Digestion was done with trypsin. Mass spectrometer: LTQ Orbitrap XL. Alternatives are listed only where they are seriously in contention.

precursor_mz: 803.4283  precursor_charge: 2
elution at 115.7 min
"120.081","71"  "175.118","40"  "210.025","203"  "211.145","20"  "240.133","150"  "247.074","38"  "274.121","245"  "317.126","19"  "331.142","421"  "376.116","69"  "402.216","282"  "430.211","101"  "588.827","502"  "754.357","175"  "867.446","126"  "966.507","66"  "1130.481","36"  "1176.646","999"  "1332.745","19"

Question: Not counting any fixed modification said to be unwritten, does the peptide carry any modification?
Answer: Yes, record carbamidomethylation on C2.

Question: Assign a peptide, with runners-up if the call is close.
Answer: LC[Carbamidomethyl]GVPLVIHEQNAR, 0.99

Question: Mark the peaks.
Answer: 175.118: y1; 211.145: internal-PL; 274.121: b2; 317.126: internal-C[Carbamidomethyl]GV; 331.142: b3; 402.216: a4; 430.211: b4; 588.827: y10^2; 754.357: y6; 867.446: y7; 966.507: y8; 1176.646: y10; 1332.745: y12

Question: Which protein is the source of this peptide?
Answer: UDP-N-acetylglucosamine--N-acetylmuramyl-(pentapeptide) pyrophosphoryl-undecaprenol N-acetylglucosamine transferase (murG, Q88N76), residues 116 to 129.

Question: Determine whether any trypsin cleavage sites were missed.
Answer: There are none.

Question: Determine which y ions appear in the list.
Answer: y1, y6, y7, y8, y10 and y12.

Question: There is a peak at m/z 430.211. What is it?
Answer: m/z 430.211 is labelled b4, which refers to the first 4 residues (LCGV), charge 1+.